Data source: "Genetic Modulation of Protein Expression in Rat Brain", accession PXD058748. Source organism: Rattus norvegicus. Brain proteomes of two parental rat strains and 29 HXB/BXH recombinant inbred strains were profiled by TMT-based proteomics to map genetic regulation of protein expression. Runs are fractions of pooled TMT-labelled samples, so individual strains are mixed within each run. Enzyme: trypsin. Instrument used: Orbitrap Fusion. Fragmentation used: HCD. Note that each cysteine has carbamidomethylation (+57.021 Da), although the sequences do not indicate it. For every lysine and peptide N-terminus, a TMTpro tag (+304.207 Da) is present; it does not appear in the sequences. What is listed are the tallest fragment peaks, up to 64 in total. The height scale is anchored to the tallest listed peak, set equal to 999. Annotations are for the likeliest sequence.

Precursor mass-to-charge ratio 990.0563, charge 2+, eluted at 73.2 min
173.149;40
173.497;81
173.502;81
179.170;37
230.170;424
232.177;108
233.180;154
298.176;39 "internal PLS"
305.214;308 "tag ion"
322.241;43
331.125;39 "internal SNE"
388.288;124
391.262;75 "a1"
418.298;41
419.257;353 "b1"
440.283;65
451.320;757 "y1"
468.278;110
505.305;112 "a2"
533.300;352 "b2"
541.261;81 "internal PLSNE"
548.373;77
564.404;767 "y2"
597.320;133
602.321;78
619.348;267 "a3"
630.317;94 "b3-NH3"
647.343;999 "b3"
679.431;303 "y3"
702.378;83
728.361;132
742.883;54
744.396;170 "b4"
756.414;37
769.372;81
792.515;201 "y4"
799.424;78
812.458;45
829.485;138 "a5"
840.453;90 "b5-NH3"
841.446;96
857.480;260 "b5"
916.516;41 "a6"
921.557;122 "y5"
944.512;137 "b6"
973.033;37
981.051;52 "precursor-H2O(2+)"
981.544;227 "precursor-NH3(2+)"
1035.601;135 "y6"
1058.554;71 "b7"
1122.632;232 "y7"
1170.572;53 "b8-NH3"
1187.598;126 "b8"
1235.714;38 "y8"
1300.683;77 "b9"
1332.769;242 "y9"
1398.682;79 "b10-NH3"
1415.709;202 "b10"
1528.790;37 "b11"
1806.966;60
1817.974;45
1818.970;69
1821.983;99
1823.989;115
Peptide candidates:
1. NNNPLSNELDLK (prob. 0.99)
Monoisotopic mass: 1978.0980 Da
Explained intensity: 73%
Backbone bonds with an ion: 11 of 11
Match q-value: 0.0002
Protein: Teneurin-2 (Tenm2, Q9R1K2)
Species: Rattus norvegicus
Observed mass: 1978.098 Da